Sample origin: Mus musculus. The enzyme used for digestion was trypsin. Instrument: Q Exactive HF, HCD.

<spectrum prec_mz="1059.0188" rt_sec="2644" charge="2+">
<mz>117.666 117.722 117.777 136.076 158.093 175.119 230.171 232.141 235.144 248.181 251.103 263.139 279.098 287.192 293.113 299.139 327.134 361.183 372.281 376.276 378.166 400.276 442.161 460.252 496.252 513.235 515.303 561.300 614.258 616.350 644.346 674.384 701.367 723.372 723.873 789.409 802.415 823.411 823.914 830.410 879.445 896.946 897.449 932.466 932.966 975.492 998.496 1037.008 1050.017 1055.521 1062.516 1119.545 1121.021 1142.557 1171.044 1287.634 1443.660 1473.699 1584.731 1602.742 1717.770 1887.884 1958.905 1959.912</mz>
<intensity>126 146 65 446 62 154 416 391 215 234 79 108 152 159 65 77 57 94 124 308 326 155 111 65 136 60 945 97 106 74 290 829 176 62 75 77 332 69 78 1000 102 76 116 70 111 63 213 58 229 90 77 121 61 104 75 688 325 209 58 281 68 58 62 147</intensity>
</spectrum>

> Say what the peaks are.
y1 (175.119), y2 (232.141), y3 (361.183), y4 (460.252), y5 (561.300), y6 (674.384), y7 (789.409), y8 (975.492), y9 (1062.516), y10 (1119.545), y12 (1287.634), y14 (1473.699), y15 (1602.742), y16 (1717.770), b1 (287.192), b2 (400.276), b3 (515.303), b4 (644.346), b5 (701.367), b6 (830.410), b8 (998.496), b9 (1055.521), b10 (1142.557), b12 (1443.660), y1-NH3 (158.093), y15-H2O (1584.731), a2 (372.281), a4 (616.350), a6 (802.415), p-H2O²⁺ (1050.017), int. PAGSWD (614.258), whole tag (230.171)

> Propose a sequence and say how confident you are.
[TMT6plex]-GLDEGEPAGSWDLTVEGR (prob. 99%)

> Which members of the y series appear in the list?
y1, y2, y3, y4, y5, y6, y7, y8, y9, y10, y12, y14, y15 and y16.